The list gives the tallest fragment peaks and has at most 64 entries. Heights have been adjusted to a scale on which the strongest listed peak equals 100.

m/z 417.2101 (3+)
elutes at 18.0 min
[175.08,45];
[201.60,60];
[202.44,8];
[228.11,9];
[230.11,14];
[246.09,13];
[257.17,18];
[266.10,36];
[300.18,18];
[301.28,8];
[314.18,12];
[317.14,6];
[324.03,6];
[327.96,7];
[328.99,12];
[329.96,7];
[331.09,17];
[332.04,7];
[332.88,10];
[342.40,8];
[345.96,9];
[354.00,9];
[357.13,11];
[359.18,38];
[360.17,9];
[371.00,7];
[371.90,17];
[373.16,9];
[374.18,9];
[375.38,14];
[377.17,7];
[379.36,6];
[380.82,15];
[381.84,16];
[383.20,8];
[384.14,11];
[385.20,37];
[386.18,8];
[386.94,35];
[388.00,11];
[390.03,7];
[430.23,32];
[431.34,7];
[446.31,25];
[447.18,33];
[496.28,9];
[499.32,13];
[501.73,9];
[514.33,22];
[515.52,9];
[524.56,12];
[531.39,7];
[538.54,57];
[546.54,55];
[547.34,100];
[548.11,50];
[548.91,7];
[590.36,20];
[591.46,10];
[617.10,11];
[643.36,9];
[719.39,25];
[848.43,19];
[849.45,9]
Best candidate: [+229.1629]-EAC[+57.0215]EEARR, almost certain, 99%
Modifications: a TMT 6/10/11-plex tag on the N-terminus and carbamidomethylation on C3
Formula: C46[13C]4H85N16[15N]O18S
Calculated mass: 1248.6084 Da
Share of listed intensity explained: 36%
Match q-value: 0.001
Protein: Aminotransferase class I/classII large domain-containing protein (PECAL_4P15260, A0A8J2SWJ6)
Taxon: Pelagomonas calceolata
Identified fragments: y1 at 175.08; y3++ at 201.60; y4++ at 266.10; y2-NH3 at 314.18; b1 at 359.18; y3-H2O at 384.14; b2 at 430.23; b2 isotope at 431.34; y7++ at 446.31; y4 at 531.39; b7++ at 538.54; b3 at 590.36; b3 isotope at 591.46; b4 at 719.39; b5 at 848.43; b5 isotope at 849.45

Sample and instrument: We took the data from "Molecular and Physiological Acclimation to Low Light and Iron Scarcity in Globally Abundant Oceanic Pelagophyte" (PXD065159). Sampled organism(s): Pelagomonas calceolata. Recorded for this sample: strain: CCMP1756; material: cells; medium: Aquil synthetic seawater; mixed conditions: iron replete, deplete and resupply at high and low light, day and night, plus pooled reference; fraction: 10. The digestion used trypsin. Recorded with CID fragmentation (instrument: LTQ Orbitrap Velos). Low-resolution MS/MS; allow 0.5 m/z on fragment masses.